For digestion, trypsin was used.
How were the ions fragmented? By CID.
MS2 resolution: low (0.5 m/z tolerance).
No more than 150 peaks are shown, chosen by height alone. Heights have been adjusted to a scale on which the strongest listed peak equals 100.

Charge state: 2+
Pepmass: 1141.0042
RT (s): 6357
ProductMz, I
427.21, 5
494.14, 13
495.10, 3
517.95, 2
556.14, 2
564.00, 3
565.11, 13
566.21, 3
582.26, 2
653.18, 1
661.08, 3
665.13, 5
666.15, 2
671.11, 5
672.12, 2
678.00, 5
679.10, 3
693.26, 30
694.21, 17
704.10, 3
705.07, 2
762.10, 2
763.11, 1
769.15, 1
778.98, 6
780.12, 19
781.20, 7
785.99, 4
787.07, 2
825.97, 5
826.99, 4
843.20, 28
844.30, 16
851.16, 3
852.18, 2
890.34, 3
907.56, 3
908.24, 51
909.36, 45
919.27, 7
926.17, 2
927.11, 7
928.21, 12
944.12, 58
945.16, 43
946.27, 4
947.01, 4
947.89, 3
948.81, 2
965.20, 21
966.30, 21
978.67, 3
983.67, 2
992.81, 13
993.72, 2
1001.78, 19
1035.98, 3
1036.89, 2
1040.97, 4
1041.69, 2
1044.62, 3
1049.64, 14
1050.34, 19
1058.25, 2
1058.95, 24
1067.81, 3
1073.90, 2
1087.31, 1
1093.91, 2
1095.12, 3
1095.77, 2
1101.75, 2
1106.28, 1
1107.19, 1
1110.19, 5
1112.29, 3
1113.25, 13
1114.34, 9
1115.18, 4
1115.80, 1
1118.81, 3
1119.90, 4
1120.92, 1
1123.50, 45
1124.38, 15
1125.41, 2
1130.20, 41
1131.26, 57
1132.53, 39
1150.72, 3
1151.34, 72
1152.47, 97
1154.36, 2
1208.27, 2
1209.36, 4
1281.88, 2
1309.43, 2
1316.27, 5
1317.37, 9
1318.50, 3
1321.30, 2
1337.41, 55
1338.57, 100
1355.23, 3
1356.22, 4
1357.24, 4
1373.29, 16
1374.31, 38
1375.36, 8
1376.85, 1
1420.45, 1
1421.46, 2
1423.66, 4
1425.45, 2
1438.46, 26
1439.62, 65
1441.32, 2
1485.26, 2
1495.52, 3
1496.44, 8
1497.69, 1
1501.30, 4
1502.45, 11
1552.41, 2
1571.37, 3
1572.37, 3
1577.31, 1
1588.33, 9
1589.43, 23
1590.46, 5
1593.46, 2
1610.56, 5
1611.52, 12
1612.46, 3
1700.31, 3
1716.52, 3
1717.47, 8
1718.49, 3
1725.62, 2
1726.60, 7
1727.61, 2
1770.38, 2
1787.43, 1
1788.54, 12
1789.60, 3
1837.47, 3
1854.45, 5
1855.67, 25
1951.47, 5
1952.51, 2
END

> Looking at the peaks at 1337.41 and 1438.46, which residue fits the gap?
The difference is 101.05, which corresponds to threonine (T), residue mass 101.05.

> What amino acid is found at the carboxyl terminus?
F, that is, phenylalanine.

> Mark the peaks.
671.11 is y5+ | 785.99 is y6+ | 843.20 is y7+ | 944.12 is y8+ | 1130.20 is y9+ | 1316.27 is y10+ | 1373.29 is y11+ | 1501.30 is y12+ | 1588.33 is y13+ | 1716.52 is y14+ | 494.14 is b2+ | 565.11 is b3+ | 693.26 is b4+ | 780.12 is b5+ | 908.24 is b6+ | 965.20 is b7+ | 1151.34 is b8+ | 1337.41 is b9+ | 1438.46 is b10+ | 1495.52 is b11+ | 1610.56 is b12+ | 1725.62 is b13+ | 1854.45 is b14+ | 926.17 is y8-H2O+ | 927.11 is y8-NH3+ | 1112.29 is y9-H2O+ | 1113.25 is y9-NH3+ | 1355.23 is y11-H2O+ | 1356.22 is y11-NH3+ | 1571.37 is y13-NH3+ | 762.10 is b5-H2O+ | 890.34 is b6-H2O+ | 1421.46 is b10-NH3+ | 1593.46 is b12-NH3+ | 1837.47 is b14-NH3+ | 665.13 is a4+ | 495.10 is b2+ iso1 | 566.21 is b3+ iso1 | 672.12 is y5+ iso1 | 694.21 is b4+ iso1 | 781.20 is b5+ iso1 | 787.07 is y6+ iso1 | 844.30 is y7+ iso1 | 945.16 is y8+ iso1 | 1114.34 is y9-NH3+ iso1

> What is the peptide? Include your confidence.
(tmt)-TYAQSQGWWTGDDEFNF
Confidence: 0.99

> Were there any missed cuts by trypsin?
Missed sites: 0.

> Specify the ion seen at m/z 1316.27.
The peak at m/z 1316.27 comes from y10+, that is, the last 10 residues (WWTGDDEFNF), charge 1+.